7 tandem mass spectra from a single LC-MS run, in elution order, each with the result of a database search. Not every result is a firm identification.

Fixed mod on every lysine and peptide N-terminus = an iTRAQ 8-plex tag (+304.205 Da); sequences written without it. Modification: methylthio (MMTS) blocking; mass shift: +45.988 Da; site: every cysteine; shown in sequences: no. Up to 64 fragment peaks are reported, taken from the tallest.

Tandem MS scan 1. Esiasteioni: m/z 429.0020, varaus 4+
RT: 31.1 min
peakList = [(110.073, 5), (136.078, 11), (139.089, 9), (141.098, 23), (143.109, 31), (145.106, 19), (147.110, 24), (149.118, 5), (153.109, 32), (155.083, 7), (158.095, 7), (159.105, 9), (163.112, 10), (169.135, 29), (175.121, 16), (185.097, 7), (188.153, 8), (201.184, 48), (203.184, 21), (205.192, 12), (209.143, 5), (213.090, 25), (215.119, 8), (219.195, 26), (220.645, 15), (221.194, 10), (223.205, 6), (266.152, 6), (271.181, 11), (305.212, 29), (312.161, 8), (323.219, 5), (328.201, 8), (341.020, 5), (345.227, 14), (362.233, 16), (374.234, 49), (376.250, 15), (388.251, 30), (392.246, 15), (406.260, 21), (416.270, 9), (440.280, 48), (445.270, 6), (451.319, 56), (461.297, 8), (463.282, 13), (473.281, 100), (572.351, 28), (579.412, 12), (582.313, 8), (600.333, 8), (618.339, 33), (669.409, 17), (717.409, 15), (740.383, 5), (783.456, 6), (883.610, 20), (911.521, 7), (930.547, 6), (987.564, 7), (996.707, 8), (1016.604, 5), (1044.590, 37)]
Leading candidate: no confident match

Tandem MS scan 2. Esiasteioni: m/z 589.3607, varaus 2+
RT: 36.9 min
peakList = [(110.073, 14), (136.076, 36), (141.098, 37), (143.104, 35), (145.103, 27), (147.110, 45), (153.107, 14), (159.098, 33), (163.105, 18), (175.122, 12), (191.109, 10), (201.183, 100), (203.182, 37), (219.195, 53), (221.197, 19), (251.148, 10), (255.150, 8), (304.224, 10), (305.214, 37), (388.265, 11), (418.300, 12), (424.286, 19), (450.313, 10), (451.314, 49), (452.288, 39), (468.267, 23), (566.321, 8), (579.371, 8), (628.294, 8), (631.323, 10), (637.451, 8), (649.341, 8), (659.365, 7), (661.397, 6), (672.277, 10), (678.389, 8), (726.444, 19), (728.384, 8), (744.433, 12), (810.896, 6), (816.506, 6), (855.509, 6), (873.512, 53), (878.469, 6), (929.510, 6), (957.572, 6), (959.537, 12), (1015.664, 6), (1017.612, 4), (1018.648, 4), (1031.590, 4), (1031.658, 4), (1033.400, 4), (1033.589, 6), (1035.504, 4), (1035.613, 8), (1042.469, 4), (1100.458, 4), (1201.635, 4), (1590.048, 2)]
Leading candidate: unassigned

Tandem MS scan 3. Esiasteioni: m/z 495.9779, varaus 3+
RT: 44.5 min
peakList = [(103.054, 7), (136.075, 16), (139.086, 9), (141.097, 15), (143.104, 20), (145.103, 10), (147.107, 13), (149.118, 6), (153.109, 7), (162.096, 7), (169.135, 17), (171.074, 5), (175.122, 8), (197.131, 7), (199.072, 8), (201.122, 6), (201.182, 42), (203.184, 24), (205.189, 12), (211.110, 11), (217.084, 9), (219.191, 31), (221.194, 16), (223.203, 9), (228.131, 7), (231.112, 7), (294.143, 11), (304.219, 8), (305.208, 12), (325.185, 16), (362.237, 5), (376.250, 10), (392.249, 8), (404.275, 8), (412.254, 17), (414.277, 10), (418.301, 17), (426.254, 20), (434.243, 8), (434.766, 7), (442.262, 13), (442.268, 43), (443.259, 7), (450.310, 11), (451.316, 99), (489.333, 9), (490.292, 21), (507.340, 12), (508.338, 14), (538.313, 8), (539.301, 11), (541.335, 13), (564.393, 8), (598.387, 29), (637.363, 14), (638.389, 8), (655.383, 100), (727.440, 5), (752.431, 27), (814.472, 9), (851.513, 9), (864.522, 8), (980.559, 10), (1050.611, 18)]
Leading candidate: VHPNVLAK
How sure: medium
Other candidates: none
Annotation: 451.316 [y1]; 404.275 [b1]; 541.335 [b2]; 638.389 [b3]; 752.431 [b4]; 426.254 [b5^2]; 305.208 [whole tag]

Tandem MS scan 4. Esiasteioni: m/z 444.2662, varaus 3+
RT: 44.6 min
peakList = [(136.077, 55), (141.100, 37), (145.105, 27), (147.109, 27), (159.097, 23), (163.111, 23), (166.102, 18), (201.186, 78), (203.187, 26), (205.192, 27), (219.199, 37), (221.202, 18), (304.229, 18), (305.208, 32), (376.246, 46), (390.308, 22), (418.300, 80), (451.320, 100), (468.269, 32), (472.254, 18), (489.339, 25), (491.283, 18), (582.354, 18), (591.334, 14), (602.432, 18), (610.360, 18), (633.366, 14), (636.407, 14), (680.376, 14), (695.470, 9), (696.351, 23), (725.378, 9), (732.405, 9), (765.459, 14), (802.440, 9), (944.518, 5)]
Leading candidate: unknown

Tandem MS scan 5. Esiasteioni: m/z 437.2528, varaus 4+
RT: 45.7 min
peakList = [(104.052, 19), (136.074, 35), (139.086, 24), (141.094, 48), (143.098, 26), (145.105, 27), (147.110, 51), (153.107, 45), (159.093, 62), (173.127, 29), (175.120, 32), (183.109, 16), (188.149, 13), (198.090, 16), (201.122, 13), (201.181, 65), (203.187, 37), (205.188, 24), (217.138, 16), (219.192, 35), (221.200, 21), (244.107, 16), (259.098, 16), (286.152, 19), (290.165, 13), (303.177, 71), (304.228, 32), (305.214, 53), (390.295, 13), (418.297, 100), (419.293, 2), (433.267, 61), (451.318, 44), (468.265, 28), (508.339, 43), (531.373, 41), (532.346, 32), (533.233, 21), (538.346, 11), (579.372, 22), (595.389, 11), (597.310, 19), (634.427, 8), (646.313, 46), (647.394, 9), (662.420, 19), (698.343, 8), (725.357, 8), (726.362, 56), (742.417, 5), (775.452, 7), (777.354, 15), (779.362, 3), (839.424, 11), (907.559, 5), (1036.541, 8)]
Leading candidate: no peptide assigned

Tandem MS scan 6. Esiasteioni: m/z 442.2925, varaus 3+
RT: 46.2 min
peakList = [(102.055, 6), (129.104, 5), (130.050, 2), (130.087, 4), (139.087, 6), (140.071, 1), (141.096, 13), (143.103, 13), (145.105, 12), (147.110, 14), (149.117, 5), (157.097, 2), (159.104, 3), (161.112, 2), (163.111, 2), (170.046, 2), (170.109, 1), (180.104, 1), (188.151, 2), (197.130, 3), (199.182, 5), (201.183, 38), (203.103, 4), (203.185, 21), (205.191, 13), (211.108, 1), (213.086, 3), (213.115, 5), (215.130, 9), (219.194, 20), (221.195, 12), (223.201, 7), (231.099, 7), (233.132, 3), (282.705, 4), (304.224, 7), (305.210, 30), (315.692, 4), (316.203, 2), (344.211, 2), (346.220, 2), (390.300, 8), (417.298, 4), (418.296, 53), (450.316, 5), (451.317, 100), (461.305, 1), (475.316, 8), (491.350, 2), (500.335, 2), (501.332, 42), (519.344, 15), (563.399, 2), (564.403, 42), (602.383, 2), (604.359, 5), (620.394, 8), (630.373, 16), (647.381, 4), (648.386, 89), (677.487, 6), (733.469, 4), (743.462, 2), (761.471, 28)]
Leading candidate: unidentified

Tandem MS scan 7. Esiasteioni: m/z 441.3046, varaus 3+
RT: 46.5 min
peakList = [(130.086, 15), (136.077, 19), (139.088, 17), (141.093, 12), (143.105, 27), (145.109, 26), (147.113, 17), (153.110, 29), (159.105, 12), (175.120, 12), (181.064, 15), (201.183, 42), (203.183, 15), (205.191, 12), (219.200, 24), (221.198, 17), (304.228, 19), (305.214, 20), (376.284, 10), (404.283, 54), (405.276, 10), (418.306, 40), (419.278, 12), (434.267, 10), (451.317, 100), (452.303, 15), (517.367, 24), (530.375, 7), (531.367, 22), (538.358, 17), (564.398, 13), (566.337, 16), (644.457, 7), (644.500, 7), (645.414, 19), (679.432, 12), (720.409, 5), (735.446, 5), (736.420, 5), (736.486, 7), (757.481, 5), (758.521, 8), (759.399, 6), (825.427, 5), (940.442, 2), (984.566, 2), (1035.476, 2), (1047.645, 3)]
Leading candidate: none found

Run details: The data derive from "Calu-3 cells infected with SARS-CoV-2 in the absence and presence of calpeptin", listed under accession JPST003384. The sample material stems from Homo sapiens. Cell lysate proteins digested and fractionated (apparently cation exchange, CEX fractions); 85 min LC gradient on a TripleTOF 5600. Digestion protease: trypsin. MS instrument: TripleTOF 5600.